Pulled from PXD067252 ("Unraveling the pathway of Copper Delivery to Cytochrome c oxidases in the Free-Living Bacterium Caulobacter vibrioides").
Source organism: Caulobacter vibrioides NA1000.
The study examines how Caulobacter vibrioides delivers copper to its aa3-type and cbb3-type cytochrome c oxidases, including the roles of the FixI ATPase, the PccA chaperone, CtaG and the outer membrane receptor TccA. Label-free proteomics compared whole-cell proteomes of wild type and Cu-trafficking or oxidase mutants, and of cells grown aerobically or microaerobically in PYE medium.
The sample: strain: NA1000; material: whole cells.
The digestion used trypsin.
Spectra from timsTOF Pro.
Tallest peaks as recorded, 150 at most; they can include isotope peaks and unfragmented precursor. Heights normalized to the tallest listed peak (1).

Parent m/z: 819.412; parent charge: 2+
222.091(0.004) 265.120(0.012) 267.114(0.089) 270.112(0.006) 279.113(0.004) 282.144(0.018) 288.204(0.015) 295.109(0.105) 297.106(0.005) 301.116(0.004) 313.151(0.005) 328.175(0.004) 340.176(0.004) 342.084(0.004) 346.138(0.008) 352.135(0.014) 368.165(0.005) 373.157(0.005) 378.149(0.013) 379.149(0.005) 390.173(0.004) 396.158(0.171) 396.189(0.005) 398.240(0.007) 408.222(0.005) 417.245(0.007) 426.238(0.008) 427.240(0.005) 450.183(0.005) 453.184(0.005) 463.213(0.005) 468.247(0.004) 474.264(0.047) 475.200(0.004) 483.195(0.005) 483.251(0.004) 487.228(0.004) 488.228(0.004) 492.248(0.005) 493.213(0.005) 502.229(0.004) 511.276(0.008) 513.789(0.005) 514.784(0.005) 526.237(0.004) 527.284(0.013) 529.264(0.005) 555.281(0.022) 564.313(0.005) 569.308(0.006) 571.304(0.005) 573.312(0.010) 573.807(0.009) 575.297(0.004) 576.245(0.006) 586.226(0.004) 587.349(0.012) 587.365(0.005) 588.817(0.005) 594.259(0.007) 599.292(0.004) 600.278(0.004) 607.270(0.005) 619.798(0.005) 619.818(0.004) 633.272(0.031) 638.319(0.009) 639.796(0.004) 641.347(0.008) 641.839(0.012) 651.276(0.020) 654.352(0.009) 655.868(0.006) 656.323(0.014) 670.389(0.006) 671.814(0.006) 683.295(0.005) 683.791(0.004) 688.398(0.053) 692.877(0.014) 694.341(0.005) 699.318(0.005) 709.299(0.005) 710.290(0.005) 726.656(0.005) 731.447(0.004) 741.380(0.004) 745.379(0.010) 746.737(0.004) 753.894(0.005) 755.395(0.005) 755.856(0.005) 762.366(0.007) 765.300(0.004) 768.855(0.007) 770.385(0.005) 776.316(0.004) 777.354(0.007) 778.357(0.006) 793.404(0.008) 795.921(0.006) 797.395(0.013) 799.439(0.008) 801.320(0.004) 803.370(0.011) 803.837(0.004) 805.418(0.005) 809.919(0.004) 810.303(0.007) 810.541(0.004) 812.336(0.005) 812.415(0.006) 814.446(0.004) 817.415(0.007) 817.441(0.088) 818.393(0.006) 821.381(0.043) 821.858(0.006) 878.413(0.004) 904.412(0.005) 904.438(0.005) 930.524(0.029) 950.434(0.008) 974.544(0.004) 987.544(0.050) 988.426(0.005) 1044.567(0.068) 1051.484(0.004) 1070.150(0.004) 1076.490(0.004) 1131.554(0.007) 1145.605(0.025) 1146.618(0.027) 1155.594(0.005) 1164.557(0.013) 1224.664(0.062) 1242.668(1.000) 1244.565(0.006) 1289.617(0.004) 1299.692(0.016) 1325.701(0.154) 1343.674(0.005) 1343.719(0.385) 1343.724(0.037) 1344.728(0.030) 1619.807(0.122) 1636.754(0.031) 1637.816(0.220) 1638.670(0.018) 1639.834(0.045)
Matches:
* MYTPTGGIETLGELR	0.99
Monoisotopic mass: 1636.8131 Da
Share of listed intensity explained: 76%
Backbone bonds with an ion: 13 of 14
Protein match: L-lysine 6-oxidase (CCNA_00591, A0A0H3C436)
Precursor neutral mass: 1636.809 Da
Residues the ladder does not order: L14-R15
Matched peaks: 1242.67 = y12; 1343.72 = y13; 1637.82 = parent; 396.16 = b3; 1325.70 = y13-18; 295.11 = b2; 267.11 = a2; 817.44 = y7; 1044.57 = y10; 1224.66 = y12-18; 688.40 = y6; 987.54 = y9; 474.26 = y4; 821.38 = b8; 633.27 = b6-18; 1344.73 = y13 isotope; 930.52 = y8; 1146.62 = y11 isotope; 1145.61 = y11; 651.28 = b6; 288.20 = y2; 378.15 = b3-18; 1164.56 = b11; 265.12 = internal YT; 587.35 = y5; 803.37 = b8-18; 745.38 = y14-17^2+; 573.31 = y11^2+; 950.43 = b9; 594.26 = b5; 417.25 = y3; 576.25 = b5-18; 670.39 = y6-18; 753.89 = y14^2+; 313.15 = internal PTGG; 379.15 = b3-18 isotope; 493.21 = b4; 368.17 = a3; 475.20 = b4-18; 1051.48 = b10